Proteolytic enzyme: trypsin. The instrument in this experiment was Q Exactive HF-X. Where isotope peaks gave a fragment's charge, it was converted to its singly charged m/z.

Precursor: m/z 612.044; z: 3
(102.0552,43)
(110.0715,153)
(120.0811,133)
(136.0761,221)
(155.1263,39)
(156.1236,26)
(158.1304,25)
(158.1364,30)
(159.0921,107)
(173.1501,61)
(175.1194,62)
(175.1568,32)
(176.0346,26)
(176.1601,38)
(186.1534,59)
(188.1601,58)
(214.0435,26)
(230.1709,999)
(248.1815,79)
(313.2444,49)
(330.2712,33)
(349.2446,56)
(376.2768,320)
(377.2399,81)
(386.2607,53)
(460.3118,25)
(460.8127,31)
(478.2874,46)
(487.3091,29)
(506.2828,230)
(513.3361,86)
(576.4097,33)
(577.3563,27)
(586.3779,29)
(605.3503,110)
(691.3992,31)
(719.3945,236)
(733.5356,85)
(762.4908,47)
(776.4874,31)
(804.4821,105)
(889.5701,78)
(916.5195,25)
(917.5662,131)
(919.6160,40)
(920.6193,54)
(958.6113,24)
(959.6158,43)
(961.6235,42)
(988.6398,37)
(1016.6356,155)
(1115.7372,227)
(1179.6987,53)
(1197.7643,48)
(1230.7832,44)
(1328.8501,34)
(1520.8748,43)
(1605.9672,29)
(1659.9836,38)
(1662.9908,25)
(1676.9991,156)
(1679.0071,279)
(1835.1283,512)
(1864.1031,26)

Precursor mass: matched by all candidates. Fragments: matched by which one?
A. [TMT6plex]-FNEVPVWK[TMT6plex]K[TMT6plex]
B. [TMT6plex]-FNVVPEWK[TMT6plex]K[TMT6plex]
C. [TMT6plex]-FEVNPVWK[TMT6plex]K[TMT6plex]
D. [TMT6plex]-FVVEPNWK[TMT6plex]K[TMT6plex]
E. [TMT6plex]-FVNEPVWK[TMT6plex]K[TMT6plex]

C; [TMT6plex]-FEVNPVWK[TMT6plex]K[TMT6plex].

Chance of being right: 0.99
Labelled peaks: y(1) 376.2768, y(2) 733.5356, y(3) 919.6160, y(3)^2+ 460.3118, y(5) 1115.7372, y(7) 1328.8501, b(1) 377.2399, b(2) 506.2828, b(3) 605.3503, b(4) 719.3945, a(1) 349.2446, a(2) 478.2874, a(3) 577.3563, a(4) 691.3992, prec^2+ 917.5662, imm(E) 102.0552, imm(F) 120.0811, imm(W) 159.0921, cleaved tag 230.1709